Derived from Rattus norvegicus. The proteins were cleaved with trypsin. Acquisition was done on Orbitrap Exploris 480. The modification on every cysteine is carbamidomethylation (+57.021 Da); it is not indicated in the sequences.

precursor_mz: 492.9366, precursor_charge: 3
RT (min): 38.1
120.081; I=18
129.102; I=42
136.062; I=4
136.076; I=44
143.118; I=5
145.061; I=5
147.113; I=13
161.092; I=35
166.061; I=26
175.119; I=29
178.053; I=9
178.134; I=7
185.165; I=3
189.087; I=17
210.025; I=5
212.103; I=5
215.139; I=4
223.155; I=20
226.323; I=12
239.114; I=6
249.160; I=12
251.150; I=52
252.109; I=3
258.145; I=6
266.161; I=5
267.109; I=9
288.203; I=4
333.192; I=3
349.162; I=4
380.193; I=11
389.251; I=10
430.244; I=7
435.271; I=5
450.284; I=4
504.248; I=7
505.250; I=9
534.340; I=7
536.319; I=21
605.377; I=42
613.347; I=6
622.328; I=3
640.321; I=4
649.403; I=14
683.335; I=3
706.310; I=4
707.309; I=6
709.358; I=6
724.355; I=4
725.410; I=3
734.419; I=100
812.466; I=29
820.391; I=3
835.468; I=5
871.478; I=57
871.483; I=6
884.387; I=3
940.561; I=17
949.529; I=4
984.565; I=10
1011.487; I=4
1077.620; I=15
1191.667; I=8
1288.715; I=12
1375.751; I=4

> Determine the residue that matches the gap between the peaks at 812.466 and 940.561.
Peak-to-peak difference 128.095; matches lysine (K), residue mass 128.095.

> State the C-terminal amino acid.
That is arginine (R).

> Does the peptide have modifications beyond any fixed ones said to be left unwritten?
No modifications to list.

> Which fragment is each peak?
y1: 175.119
y2: 288.203
y3: 389.251
y4: 536.319
y5: 649.403
y6: 812.466
y7: 940.561
y8: 1077.620
y9: 1191.667
y10: 1288.715
y10(3+): 430.244
y11: 1375.751
b2: 189.087
a2: 161.092
a3: 258.145
int. PNH: 349.162
int. PNHKY: 640.321
Imm-F: 120.081
Imm-Y: 136.076

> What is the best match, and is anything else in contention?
{"TSPNHKYIFTLR": "confident, 99%"}